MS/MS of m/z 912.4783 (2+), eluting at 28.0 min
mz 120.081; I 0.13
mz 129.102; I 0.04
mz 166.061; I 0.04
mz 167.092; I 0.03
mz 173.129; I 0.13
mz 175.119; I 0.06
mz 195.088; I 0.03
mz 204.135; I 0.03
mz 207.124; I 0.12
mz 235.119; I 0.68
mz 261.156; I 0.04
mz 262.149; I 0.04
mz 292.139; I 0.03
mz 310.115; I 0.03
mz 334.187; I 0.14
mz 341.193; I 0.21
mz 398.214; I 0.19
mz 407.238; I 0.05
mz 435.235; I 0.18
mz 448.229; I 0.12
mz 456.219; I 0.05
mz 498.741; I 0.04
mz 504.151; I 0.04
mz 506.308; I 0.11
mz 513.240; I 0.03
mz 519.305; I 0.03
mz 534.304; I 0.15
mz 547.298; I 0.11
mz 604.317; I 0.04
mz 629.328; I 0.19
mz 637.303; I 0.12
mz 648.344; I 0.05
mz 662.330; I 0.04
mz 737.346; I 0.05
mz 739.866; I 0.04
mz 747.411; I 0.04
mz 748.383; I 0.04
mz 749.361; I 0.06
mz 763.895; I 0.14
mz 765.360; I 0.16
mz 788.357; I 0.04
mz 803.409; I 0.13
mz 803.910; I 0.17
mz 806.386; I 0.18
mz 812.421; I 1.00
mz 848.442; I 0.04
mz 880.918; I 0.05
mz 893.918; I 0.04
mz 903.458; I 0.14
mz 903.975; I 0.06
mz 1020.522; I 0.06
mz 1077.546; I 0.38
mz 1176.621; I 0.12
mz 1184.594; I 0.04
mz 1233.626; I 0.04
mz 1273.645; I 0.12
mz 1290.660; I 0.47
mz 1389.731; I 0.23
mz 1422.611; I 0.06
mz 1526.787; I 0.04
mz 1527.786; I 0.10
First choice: SLPHVNVGTIGH[Carbamidomethyl]VDHGK
ID confidence: doubtful, 30%
Other candidates: SLPHVNVGTIGHVDH[Carbamidomethyl]GK (doubtful, 25%); SLPHVNVGTIGHVD[Carbamidomethyl]HGK (doubtful, 10%); SLPHVNVGTIGHVDHGK[Carbamidomethyl] (doubtful, 5%)
Same sequence; the site is what is uncertain.
Neutral mass: 1822.942 Da
Peaks accounted for (top candidate): y15²⁺ at 812.421; internal PH at 235.119; y12 at 1290.660; y10 at 1077.546; y13 at 1389.731; y3 at 341.193; y7 at 806.386; b4 at 435.235; y15-NH3²⁺ at 803.910; b5 at 534.304; y14²⁺ at 763.895; internal PHV at 334.187; a2 at 173.129; y15-H2O²⁺ at 803.409; internal PH-CO at 207.124; y11 at 1176.621; y12-NH3 at 1273.645; internal PHVN at 448.229; a5 at 506.308; internal PHVNV at 547.298; y6 at 749.361; parent-NH3²⁺ at 903.975; y9 at 1020.522; b6 at 648.344; y4 at 456.219; a4 at 407.238; y1-H2O at 129.102; y14 at 1526.787; internal PHVNVG at 604.317; b7 at 747.411; internal HG-CO at 167.092; y2 at 204.135; internal HG at 195.088; internal DHG at 310.115

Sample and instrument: The digestion used trypsin. Instrument used: Q Exactive Plus. Fragmentation used: HCD.